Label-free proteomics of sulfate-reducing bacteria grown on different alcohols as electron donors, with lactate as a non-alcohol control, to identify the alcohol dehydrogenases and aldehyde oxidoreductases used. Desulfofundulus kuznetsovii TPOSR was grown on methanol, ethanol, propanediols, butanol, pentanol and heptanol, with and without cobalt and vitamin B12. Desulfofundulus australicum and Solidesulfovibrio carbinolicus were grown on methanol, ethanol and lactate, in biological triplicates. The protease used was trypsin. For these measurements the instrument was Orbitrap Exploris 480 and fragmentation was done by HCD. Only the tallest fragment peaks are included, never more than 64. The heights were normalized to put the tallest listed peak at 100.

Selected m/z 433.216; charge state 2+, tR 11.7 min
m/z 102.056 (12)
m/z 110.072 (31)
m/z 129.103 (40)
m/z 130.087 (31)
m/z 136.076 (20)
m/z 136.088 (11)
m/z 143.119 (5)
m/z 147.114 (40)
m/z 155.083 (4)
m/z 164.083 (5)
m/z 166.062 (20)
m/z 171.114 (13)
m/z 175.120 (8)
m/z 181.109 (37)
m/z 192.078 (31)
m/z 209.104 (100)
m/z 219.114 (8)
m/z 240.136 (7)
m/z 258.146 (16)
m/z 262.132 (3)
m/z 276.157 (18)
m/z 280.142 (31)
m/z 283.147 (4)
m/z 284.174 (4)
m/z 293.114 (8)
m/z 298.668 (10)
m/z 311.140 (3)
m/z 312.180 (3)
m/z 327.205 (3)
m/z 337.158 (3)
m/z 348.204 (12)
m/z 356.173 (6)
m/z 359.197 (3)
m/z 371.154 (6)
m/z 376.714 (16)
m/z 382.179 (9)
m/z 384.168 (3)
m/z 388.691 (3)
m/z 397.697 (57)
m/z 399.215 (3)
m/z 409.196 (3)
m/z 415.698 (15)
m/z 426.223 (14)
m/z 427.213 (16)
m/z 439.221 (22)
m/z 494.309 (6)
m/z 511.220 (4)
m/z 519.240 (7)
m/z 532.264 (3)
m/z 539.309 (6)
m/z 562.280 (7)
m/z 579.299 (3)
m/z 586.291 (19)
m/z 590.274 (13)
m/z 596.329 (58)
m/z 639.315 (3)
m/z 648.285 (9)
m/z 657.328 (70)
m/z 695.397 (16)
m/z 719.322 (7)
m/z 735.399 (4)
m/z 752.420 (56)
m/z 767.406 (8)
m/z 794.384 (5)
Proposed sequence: AHAFYEK
Confidence in the match: confident, 99%
PTMs: none | Formula: C41H56N10O11 | Calculated mass: 864.4130 Da | Explained intensity: 64% | Bond coverage: 6 of 6 | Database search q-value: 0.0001 | Protein match: DedA family protein (C3Y92_17375, A0A4P6HNS5) | Precursor neutral mass: 864.417 Da
Interpreted peaks:
m/z 102.056 (12) "immonium E"
m/z 110.072 (31) "immonium H"
m/z 129.103 (40) "y1-18"
m/z 130.087 (31) "y1-17"
m/z 136.076 (20) "immonium Y"
m/z 136.088 (11) "?"
m/z 143.119 (5) "?"
m/z 147.114 (40) "y1"
m/z 155.083 (4) "?"
m/z 164.083 (5) "?"
m/z 166.062 (20) "?"
m/z 171.114 (13) "?"
m/z 175.120 (8) "?"
m/z 181.109 (37) "a2"
m/z 192.078 (31) "?"
m/z 209.104 (100) "b2"
m/z 219.114 (8) "int. AF"
m/z 240.136 (7) "?"
m/z 258.146 (16) "y2-18"
m/z 262.132 (3) "b3-18"
m/z 276.157 (18) "y2"
m/z 280.142 (31) "b3"
m/z 283.147 (4) "int. FY-28"
m/z 284.174 (4) "?"
m/z 293.114 (8) "int. YE"
m/z 298.668 (10) "?"
m/z 311.140 (3) "int. FY"
m/z 312.180 (3) "?"
m/z 327.205 (3) "?"
m/z 337.158 (3) "?"
m/z 348.204 (12) "?"
m/z 356.173 (6) "int. HAF"
m/z 359.197 (3) "?"
m/z 371.154 (6) "?"
m/z 376.714 (16) "?"
m/z 382.179 (9) "int. AFY"
m/z 384.168 (3) "?"
m/z 388.691 (3) "y6-18(2+)"
m/z 397.697 (57) "y6(2+)"
m/z 399.215 (3) "a4"
m/z 409.196 (3) "b4-18"
m/z 415.698 (15) "?"
m/z 426.223 (14) "?"
m/z 427.213 (16) "b4"
m/z 439.221 (22) "y3"
m/z 494.309 (6) "?"
m/z 511.220 (4) "int. AFYE"
m/z 519.240 (7) "int. HAFY"
m/z 532.264 (3) "?"
m/z 539.309 (6) "?"
m/z 562.280 (7) "a5"
m/z 579.299 (3) "?"
m/z 586.291 (19) "y4"
m/z 590.274 (13) "b5"
m/z 596.329 (58) "?"
m/z 639.315 (3) "y5-18"
m/z 648.285 (9) "?"
m/z 657.328 (70) "y5"
m/z 695.397 (16) "?"
m/z 719.322 (7) "b6"
m/z 735.399 (4) "?"
m/z 752.420 (56) "?"
m/z 767.406 (8) "?"
m/z 794.384 (5) "y6"
Likely co-fragmented peptide: IGVGINHR (2+), giving 171.114 b2, 175.120 y1, 312.180 y2, 327.205 b4, 426.223 y3, 539.309 y4, 596.329 y5, 695.397 y6, 752.420 y7